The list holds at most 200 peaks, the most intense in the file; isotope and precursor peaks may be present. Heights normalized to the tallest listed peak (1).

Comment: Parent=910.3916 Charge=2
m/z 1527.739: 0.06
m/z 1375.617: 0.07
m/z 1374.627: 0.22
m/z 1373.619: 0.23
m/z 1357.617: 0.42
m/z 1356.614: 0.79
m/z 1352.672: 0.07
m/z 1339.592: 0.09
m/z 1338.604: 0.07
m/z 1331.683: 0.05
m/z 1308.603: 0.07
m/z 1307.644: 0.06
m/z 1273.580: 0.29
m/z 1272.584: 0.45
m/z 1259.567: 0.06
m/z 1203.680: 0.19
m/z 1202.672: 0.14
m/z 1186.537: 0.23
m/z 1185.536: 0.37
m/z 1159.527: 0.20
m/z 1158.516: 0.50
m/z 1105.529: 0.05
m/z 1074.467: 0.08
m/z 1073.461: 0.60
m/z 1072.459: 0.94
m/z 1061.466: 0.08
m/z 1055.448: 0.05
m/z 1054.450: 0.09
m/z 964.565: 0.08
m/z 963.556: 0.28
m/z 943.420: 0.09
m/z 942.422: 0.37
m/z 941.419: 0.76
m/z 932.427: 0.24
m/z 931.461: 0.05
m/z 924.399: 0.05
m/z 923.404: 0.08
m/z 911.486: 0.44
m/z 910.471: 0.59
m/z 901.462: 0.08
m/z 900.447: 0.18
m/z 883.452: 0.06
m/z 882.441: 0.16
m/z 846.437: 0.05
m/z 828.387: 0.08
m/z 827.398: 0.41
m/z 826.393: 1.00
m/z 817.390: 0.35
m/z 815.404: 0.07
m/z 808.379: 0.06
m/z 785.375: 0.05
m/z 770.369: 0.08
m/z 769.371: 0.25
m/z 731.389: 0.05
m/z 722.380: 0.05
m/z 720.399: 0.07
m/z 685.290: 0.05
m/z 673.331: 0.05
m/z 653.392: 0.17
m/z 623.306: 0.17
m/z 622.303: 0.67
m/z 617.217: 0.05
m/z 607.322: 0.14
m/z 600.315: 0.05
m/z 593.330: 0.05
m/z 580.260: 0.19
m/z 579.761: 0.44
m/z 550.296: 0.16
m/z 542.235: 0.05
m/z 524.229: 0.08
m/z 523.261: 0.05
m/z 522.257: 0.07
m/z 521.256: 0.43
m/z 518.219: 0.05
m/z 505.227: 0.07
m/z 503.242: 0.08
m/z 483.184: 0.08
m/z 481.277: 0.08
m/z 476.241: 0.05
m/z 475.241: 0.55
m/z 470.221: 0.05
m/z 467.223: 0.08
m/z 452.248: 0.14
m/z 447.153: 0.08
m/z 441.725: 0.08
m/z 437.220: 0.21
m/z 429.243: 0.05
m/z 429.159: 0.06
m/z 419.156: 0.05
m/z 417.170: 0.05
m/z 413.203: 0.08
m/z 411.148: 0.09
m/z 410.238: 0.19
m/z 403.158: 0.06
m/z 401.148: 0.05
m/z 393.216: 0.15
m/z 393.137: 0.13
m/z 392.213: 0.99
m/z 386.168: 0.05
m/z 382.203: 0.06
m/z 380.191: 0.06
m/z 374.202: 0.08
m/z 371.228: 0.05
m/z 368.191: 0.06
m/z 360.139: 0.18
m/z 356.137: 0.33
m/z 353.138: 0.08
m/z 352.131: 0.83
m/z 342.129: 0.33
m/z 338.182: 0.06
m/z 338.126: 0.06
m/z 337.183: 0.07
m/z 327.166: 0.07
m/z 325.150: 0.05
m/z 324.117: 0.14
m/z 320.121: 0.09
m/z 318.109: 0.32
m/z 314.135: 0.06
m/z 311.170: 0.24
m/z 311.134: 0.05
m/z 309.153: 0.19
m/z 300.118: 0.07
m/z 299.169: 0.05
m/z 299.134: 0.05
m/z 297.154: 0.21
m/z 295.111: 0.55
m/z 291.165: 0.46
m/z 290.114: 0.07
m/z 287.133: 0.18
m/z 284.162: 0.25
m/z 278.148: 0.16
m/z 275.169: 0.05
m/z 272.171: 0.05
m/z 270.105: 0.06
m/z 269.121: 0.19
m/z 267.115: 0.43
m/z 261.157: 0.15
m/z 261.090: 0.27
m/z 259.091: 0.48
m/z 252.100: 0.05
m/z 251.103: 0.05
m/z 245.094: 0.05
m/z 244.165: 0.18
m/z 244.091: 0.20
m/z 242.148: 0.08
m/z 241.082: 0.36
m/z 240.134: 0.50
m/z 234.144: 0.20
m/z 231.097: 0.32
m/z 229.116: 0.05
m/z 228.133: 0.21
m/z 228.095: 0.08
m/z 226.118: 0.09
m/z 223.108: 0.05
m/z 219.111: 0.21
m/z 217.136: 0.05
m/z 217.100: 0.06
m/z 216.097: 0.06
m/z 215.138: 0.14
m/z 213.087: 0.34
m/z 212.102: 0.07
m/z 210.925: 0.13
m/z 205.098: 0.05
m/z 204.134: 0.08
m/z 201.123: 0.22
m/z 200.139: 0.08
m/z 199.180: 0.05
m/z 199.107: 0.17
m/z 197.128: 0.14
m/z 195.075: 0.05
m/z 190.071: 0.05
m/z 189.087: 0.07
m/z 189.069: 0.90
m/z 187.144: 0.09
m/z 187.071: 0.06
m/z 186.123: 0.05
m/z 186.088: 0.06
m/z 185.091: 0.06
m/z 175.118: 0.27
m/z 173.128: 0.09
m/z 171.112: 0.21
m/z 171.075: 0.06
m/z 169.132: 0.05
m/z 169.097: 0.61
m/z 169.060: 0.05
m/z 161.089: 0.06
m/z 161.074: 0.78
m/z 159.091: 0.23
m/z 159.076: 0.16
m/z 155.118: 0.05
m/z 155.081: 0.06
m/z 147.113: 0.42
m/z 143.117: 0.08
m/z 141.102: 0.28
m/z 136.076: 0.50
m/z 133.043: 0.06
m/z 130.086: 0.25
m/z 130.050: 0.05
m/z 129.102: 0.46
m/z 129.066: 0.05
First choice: GMEETSLMDGFTETGSK - high, 99%
Monoisotopic mass: 1818.7652 Da
Mass error: +1.9 ppm
Intensity explained: 38%
Bonds covered: 15 of 16
Measured neutral mass: 1818.769 Da
Annotation: y1 at 147.113 | y2 at 234.144 | y3 at 291.165 | y4 at 392.213 | y5 at 521.256 | y6 at 622.303 | y7 at 769.371 | y8 at 826.393 | y9 at 941.419 | y10 at 1072.459 | y11 at 1185.536 | y12 at 1272.584 | y13 at 1373.619 | b2 at 189.069 | b3 at 318.109 | b4 at 447.153 | y1-H2O at 129.102 | y1-NH3 at 130.086 | y4-H2O at 374.202 | y5-H2O at 503.242 | y8-H2O at 808.379 | y9-H2O at 923.404 | y10-H2O at 1054.450 | b6-H2O at 617.217 | a2 at 161.074 | a3 at 290.114 | a4 at 419.156 | internal DGF at 320.121 | internal EET-H2O at 342.129 | internal EET at 360.139 | b2 iso1 at 190.071 | y4 iso1 at 393.216 | y5 iso1 at 522.257 | y5 iso2 at 523.261 | y6 iso1 at 623.306 | y7 iso1 at 770.369 | y8 iso1 at 827.398 | y9 iso1 at 942.422 | y9 iso2 at 943.420 | y10-H2O iso1 at 1055.448 | y10 iso1 at 1073.461 | y10 iso2 at 1074.467 | y11 iso1 at 1186.537 | y12 iso1 at 1273.580 | y13 iso1 at 1374.627
Apparently also in the isolation window: YMGLPTPEDNLDHYR [z=2] - y1 at 175.118 | b2 at 295.111 | y2 at 338.182 | b3 at 352.131 | y3 at 475.241 | y6 at 817.390 | y8 at 1061.466 | y9 at 1158.516 | y10 at 1259.567 | y11 at 1356.614

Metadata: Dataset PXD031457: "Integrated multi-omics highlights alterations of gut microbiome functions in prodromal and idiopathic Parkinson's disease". Multi-omics study (metagenomics, metatranscriptomics, metabolomics and metaproteomics) of fecal microbiomes from people with Parkinson's disease, people with idiopathic REM sleep behaviour disorder (a prodrome of Parkinson's disease) and healthy controls. These runs are label-free metaproteomics of stool samples, aimed at functional differences of the gut microbiome between the groups. Recorded for this sample: organism: human gut metagenome; material: feces. Enzyme used for proteolysis: trypsin. Instrument used: Q Exactive HF.